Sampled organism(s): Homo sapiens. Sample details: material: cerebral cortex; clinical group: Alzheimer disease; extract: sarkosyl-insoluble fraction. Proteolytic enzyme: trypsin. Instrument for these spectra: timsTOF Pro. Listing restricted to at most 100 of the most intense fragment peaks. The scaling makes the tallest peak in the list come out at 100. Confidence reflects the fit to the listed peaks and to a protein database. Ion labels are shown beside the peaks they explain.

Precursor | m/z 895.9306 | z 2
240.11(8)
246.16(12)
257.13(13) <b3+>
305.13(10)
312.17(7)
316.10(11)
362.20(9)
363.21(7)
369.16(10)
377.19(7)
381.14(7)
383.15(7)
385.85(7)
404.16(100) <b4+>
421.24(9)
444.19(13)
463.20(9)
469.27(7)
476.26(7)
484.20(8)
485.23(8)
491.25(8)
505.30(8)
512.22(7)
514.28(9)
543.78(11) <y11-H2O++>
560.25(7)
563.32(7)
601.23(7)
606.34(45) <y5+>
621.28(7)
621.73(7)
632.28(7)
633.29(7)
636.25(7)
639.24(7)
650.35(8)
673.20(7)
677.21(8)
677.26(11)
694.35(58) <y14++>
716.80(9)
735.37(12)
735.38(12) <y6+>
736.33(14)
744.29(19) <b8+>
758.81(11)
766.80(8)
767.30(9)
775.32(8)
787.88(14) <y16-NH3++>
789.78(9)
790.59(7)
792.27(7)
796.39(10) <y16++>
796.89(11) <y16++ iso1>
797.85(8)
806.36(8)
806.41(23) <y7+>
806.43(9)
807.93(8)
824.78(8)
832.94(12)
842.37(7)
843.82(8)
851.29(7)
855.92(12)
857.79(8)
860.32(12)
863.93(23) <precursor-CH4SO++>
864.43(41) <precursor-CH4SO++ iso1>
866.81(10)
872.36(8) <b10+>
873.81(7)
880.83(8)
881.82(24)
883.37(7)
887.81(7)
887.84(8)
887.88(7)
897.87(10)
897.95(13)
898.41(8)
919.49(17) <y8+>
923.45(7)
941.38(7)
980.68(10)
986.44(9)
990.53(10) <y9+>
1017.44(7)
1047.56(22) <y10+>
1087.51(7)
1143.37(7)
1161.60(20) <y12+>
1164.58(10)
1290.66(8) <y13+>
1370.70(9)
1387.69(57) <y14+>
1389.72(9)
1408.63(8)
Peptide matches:
1) AQGM[Oxidation]PEGGGALAEGFQVR | 99%
Theoretical neutral mass: 1789.8417 Da
Bonds covered: 11 of 17
From protein: Mitofusin-2 (MFN2, O95140)
Location: 317-334
Neutral mass: 1789.847 Da
Order not shown by the fragments: A1-Q2, G14-R18